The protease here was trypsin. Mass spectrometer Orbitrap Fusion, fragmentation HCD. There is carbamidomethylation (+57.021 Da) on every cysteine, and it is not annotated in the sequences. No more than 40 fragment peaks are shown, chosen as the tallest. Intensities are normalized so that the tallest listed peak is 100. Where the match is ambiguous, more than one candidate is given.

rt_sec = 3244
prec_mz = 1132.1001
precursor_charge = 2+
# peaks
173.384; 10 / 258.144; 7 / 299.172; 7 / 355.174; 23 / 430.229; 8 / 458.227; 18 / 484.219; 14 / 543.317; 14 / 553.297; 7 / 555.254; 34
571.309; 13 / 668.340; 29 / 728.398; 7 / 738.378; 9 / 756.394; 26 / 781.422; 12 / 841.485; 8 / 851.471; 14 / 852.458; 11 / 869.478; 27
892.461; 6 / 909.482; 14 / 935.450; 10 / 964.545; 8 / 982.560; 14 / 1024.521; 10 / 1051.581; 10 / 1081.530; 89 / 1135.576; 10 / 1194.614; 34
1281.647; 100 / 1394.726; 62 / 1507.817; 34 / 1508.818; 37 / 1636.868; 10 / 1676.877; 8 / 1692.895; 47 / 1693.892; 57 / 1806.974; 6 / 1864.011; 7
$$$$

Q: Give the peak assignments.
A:
* 258.14 = int. SGI
* 299.17 = int. IGQ
* 355.17 = y3
* 430.23 = a5
* 458.23 = b5
* 484.22 = y4
* 543.32 = a6
* 553.30 = b6-H2O
* 555.25 = y5
* 571.31 = b6
* 668.34 = y6
* 728.40 = a8
* 738.38 = b8-H2O
* 756.39 = b8
* 781.42 = y7
* 841.49 = a9
* 851.47 = b9-H2O
* 869.48 = b9
* 892.46 = y8-NH3
* 909.48 = y8
* 964.55 = b10-H2O
* 982.56 = b10
* 1051.58 = b11-H2O
* 1081.53 = y10
* 1194.61 = y11
* 1281.65 = y12
* 1394.73 = y13
* 1507.82 = y14
* 1508.82 = y14 M+1
* 1692.90 = y16
* 1693.89 = y16 M+1

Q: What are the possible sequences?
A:
1) LAESGIGQLLSLGDQILAEHAQ | near certain, 99%

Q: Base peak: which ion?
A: At m/z 1281.647 the ion is y12, which denotes the last 12 residues (SLGDQILAEHAQ), charge 1+.

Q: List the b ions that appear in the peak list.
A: b5, b6, b8, b9 and b10.

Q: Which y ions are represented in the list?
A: y3, y4, y5, y6, y7, y8, y10, y11, y12, y13, y14 and y16.

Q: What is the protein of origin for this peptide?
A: Ribonuclease PH (rph, A0A0D8FXU6), residues 222 to 243.